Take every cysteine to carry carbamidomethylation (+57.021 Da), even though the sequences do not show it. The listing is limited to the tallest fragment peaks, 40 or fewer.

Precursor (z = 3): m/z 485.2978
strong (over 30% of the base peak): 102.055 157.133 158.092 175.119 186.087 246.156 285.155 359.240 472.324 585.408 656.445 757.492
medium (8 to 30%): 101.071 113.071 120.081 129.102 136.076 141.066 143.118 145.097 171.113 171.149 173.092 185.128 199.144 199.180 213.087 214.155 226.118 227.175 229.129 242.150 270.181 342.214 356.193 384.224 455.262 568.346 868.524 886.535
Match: NAVVALETALILAR - 0.99
Mods: none; Chemical formula: C65H116N18O19; Cleavages seen: 12 of 13; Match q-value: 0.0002; Source protein: Dihydrofolate synthase/folylpolyglutamate synthase (Cthe_1384, A3DF87); Residues: 259-272; Protein's organism: Acetivibrio thermocellus; Residues the ladder does not order: N1-A2
Annotation:
175.119,y1
246.156,y2
359.240,y3
472.324,y4
585.408,y5
656.445,y6
757.492,y7
886.535,y8
186.087,b2
285.155,b3
384.224,b4
455.262,b5
568.346,b6
229.129,y2-NH3
342.214,y3-NH3
868.524,y8-H2O
158.092,a2
143.118,internal AV-CO
145.097,internal TA-CO
157.133,internal AL-CO
171.113,internal AV
171.149,internal VV-CO
173.092,internal TA
185.128,internal AL
199.144,internal VV
199.180,internal LI-CO
227.175,internal LI
270.181,internal AVV
102.055,Imm-E

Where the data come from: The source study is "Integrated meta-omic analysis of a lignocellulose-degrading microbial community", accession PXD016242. Recorded for this sample: organism: SEM1b microbial consortium (Ruminiclostridium thermocellum, Coprothermobacter proteolyticus, Methanothermobacter thermautotrophicus and others); material: cells from culture; medium: spruce cellulose medium; time: 23 h. Proteins were cut into peptides with trypsin. Instrument used: Q Exactive. Fragmentation used: HCD.